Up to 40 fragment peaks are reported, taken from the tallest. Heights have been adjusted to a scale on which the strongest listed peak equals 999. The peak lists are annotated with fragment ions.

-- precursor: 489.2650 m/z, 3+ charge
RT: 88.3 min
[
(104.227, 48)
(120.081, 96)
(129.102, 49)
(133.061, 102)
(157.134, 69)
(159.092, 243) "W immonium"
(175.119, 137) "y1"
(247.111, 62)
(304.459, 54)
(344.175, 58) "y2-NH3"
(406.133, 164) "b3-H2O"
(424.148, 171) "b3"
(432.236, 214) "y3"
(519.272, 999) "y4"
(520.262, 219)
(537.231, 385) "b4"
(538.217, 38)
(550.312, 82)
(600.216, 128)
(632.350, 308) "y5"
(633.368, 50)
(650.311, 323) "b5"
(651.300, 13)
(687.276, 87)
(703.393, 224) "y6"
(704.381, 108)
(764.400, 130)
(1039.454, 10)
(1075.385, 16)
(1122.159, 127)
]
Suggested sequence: (ac)-EHDIILAISAWR
Certainty: probable, 85%
PTMs: acetylation on the N-terminus; Calculated monoisotopic mass: 1464.7725 Da; Explained intensity: 68%; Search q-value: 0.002; Protein match: Choline/carnitine acyltransferase domain-containing protein (Dmel\CG5265, Q9VEM4); Residues: 590-601; Species: Drosophila melanogaster; Order not fixed by the main ion series: E1-D3, A10-W11

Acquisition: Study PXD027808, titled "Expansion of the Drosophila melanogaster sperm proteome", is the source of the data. Species: Drosophila melanogaster. Recorded for this sample: strain: w1118; material: sperm from seminal vesicles; time: 7 days old; medium: cornmeal medium. Cleavage enzyme: trypsin. Measurements were performed with Q Exactive as the instrument.